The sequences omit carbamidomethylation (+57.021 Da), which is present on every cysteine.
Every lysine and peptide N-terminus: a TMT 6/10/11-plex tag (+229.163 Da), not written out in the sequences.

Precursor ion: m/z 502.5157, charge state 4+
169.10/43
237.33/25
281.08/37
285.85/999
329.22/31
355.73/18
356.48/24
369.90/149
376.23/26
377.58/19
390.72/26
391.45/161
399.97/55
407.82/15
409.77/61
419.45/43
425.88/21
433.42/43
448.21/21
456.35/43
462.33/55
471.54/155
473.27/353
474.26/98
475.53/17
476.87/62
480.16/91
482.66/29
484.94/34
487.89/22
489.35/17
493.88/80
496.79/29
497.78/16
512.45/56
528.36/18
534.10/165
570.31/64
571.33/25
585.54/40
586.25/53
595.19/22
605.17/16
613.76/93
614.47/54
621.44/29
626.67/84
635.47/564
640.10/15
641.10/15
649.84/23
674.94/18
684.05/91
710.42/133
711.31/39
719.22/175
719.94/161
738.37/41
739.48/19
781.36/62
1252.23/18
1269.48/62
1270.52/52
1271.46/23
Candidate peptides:
#1 FAFDACNDVPAPPK (high, 99%)
Matched intensity: 68% | Bond coverage: 10 of 13 | Neutral mass: 2006.034 Da | Order taken from the database: F1-A2, D4-A5, D8-V9
Matched peaks:
376.23  y1+
473.27  y2+
570.31  y3+
285.85  y3++
738.37  y5+
369.90  y5++
476.87  y7++
534.10  y8++
613.76  y9++
448.21  b2+
595.19  b3+
781.36  b5+
391.45  b5++
1269.48  b9+
635.47  b9++
684.05  b10++
719.22  b11++
626.67  b9-H2O++ or b9-NH3++
710.42  b4+ or b11-H2O++
474.26  y2+ isotope
571.33  y3+ isotope
739.48  y5+ isotope
1270.52  b9+ isotope

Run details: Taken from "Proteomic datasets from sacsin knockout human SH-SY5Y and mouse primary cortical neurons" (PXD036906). The sample comes from Mus musculus. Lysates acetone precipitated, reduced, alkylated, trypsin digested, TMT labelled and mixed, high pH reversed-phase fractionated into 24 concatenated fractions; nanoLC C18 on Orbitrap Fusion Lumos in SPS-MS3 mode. Protease used: trypsin. The spectra were recorded with CID fragmentation. Fragments were measured at unit resolution, so match them within 0.5 m/z.